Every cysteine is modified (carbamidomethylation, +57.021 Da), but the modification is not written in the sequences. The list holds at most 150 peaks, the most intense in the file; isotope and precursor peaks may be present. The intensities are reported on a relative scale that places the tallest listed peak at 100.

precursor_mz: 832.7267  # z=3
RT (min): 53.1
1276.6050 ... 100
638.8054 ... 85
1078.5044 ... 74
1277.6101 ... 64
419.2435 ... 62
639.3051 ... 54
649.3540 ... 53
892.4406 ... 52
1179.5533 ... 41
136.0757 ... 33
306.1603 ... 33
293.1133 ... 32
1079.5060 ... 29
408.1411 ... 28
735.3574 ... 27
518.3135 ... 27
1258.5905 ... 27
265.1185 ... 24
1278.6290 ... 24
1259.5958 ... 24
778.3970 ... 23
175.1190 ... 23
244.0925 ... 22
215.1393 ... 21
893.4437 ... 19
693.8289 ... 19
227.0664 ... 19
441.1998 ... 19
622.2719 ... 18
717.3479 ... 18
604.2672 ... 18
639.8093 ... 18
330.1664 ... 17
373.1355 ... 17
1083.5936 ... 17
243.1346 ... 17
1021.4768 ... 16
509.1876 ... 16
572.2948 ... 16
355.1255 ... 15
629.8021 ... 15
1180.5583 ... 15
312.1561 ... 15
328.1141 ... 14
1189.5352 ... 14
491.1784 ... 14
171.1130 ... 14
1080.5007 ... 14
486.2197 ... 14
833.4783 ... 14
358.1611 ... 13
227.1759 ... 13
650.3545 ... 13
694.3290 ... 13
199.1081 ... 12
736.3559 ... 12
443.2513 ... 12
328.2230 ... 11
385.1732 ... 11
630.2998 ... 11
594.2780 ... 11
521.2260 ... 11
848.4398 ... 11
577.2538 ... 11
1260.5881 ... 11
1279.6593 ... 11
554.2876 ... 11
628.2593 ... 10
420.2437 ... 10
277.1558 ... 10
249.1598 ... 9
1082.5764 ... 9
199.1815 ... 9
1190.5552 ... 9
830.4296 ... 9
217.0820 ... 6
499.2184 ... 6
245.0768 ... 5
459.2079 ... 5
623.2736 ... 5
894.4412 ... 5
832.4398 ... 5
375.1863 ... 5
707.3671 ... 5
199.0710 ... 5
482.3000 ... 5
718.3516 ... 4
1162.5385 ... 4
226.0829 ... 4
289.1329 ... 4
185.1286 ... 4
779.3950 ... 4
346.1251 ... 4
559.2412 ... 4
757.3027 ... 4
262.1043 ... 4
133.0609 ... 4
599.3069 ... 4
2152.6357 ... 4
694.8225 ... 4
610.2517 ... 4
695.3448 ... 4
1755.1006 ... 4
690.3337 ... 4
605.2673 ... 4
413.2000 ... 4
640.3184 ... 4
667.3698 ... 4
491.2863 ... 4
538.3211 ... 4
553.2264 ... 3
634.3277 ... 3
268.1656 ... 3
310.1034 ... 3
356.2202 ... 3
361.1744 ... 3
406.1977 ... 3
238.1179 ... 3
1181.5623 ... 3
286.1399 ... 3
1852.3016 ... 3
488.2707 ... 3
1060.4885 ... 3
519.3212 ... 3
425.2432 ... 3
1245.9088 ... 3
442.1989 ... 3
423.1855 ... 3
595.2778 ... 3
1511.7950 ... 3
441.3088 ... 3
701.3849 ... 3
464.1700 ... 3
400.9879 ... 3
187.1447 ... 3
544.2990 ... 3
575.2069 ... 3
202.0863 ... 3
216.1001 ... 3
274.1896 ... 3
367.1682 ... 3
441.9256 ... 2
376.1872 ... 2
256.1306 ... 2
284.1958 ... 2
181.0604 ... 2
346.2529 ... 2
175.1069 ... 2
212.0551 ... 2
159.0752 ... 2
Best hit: YEDTLLLEDQPTGENEMVIMR (prob. 99%)
Mods: none
Formula: C106H170N26O39S2
Calculated mass: 2495.1560 Da
Mass error: +0.9 ppm
Bond coverage: 17 of 20
Source protein: Thioredoxin-interacting protein (TXNIP, Q9H3M7)
Protein positions: 72-92
Taxon: Homo sapiens
Order taken from the database: Y1-E2, E8-Q10
Ions assigned: {"1276.6050": "y11", "638.8054": "y11++", "1078.5044": "y9", "1277.6101": "y11 isotope", "419.2435": "y3", "639.3051": "y11++ isotope", "649.3540": "y5", "892.4406": "y7", "1179.5533": "y10", "136.0757": "immonium Y", "306.1603": "y2", "293.1133": "b2", "1079.5060": "y9 isotope", "408.1411": "b3", "735.3574": "b6", "518.3135": "y4", "1258.5905": "y11-H2O", "265.1185": "a2", "1259.5958": "y11-H2O isotope", "778.3970": "y6", "175.1190": "y1", "244.0925": "internal DQ", "215.1393": "internal TL", "893.4437": "y7 isotope", "693.8289": "y12-H2O++", "227.0664": "internal ED-H2O", "622.2719": "b5", "717.3479": "b6-H2O", "604.2672": "b5-H2O", "639.8093": "y11++ 2nd isotope", "330.1664": "internal DTL", "373.1355": "internal EDQ", "243.1346": "internal LE", "1021.4768": "y8", "509.1876": "b4", "355.1255": "internal EDQ-H2O", "629.8021": "y11-H2O++", "1180.5583": "y10 isotope", "312.1561": "internal DTL-H2O", "328.1141": "internal EDT-H2O", "491.1784": "b4-H2O", "171.1130": "internal PT-CO", "1080.5007": "y9 2nd isotope", "486.2197": "internal LEDQ", "358.1611": "internal LED", "227.1759": "internal LL", "650.3545": "y5 isotope", "694.3290": "y12-H2O++ isotope", "199.1081": "internal PT", "736.3559": "b6 isotope", "443.2513": "internal DTLL", "328.2230": "internal TLL", "385.1732": "internal PTGE", "630.2998": "y11-H2O++ isotope", "594.2780": "a5", "848.4398": "b7", "1260.5881": "y11-H2O 2nd isotope", "628.2593": "internal PTGENE", "420.2437": "y3 isotope", "199.1815": "internal LL-CO", "830.4296": "b7-H2O", "217.0820": "internal DT", "499.2184": "internal PTGEN", "245.0768": "internal ED", "459.2079": "internal EDTL", "623.2736": "b5 isotope", "894.4412": "y7 2nd isotope", "707.3671": "a6", "199.0710": "internal DT-H2O", "718.3516": "b6-H2O isotope", "289.1329": "y2-NH3", "779.3950": "y6 isotope", "346.1251": "internal EDT", "605.2673": "b5-H2O isotope", "356.2202": "internal LLE", "238.1179": "internal PTG-H2O", "1181.5623": "y10 2nd isotope", "1060.4885": "y9-H2O", "519.3212": "y4 isotope", "595.2778": "a5 isotope", "441.3088": "internal TLLL", "187.1447": "internal TL-CO", "216.1001": "internal DQ-CO", "256.1306": "internal PTG", "159.0752": "internal TG"}

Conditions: Sample organism: Homo sapiens. Proteins were proteolysed with trypsin. For these spectra the fragmentation method was HCD.